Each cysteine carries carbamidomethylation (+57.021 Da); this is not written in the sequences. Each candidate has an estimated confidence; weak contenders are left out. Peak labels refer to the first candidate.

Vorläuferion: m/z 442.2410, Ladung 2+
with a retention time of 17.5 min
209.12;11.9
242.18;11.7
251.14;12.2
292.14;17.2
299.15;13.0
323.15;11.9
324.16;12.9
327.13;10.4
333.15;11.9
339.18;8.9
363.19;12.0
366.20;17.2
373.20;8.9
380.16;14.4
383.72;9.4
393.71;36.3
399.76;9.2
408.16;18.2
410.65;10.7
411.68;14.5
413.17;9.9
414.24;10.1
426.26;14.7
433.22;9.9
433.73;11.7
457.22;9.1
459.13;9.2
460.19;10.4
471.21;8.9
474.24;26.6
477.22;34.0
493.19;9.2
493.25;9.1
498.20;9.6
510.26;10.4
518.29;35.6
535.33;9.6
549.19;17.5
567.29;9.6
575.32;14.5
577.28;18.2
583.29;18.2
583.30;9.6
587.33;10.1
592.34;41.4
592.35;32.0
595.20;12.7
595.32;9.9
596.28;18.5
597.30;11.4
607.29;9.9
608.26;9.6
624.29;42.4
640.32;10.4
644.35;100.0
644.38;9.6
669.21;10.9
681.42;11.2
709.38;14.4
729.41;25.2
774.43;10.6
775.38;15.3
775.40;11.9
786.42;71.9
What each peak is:
535.33 y4
592.35 y5 +G
729.41 y6 +H
786.42 y7 +G
393.71 y7 2+
292.14 b3 +PGH
477.22 b5 +GQ
624.29 b6 +F
518.29 y4-NH3
575.32 y5-NH3
460.19 b5-NH3
433.73 precursor-NH3 2+
323.15 int. HGQ
333.15 int. GQF
First choice: PGHGQFLK
Match confidence: almost certain
Modifications: none | Theoretical neutral mass: 882.4712 Da | Mass error: -4.2 ppm | Intensity explained: 34% | Backbone bonds with an ion: 6 of 7 | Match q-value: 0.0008 | Order not fixed by the main ion series: L7-K8

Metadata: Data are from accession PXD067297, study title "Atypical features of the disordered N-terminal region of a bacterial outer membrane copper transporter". The biological material was derived from Caulobacter vibrioides NA1000. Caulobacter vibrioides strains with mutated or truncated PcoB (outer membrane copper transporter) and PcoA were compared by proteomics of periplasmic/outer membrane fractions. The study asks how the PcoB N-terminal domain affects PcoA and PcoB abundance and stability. Digested with trypsin. Tandem mass spectra were obtained on timsTOF Pro.